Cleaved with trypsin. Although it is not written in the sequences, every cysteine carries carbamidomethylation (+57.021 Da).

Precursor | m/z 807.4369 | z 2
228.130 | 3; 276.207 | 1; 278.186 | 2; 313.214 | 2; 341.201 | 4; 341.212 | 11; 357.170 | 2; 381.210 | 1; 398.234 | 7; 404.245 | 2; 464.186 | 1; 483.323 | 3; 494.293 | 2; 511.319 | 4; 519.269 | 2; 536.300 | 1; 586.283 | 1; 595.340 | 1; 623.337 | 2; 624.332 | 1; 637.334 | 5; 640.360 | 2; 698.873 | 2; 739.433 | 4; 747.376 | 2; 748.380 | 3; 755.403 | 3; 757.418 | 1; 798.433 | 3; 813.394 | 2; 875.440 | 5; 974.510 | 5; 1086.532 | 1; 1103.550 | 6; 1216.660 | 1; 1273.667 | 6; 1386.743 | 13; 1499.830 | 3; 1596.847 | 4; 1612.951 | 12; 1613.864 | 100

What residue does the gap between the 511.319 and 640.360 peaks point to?
The observed gap, 129.041, agrees with the residue mass of glutamate (E), 129.043.

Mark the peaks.
404.245 -> y(3), 519.269 -> y(4), 747.376 -> y(6), 875.440 -> y(7), 974.510 -> y(8), 1103.550 -> y(9), 1216.660 -> y(10), 1273.667 -> y(11), 637.334 -> y(11)(2+), 1386.743 -> y(12), 1499.830 -> y(13), 228.130 -> b(2), 341.212 -> b(3), 398.234 -> b(4), 511.319 -> b(5), 640.360 -> b(6), 739.433 -> b(7), 1086.532 -> y(9)-NH3, 381.210 -> b(4)-NH3, 494.293 -> b(5)-NH3, 623.337 -> b(6)-NH3, 483.323 -> a(5), 798.433 -> parent-H2O(2+), 1613.864 -> parent

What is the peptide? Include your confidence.
NLLGLEVQDLDEKK (prob. 99%)

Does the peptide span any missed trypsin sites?
Missed sites: 1, after K13.